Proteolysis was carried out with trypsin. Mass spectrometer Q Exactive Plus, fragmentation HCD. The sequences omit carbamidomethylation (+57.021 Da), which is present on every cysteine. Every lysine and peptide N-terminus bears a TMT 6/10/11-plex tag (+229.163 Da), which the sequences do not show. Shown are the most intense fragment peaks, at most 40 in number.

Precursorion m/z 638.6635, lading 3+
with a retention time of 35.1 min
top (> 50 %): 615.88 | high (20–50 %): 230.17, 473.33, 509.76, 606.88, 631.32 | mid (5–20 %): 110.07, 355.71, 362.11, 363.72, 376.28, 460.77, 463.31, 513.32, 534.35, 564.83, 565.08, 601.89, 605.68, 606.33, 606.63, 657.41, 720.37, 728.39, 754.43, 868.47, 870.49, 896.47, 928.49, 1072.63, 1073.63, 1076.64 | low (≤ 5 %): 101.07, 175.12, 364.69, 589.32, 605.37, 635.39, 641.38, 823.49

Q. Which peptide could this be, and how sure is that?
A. SAQDPPAPPS[+79.9663]PSPK
Certainty: confident, 98%

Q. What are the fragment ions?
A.
  376.28 y1
  473.33 y2
  657.41 y4
  509.76 y7++
  631.32 b4
  728.39 b5
  896.47 b7
  363.72 y5-H3PO4++
  823.49 y6-H3PO4
  460.77 y7-H3PO4++
  868.47 a7
  362.11 internal PPS[+79.9663]
  101.07 Imm-Q
  230.17 whole tag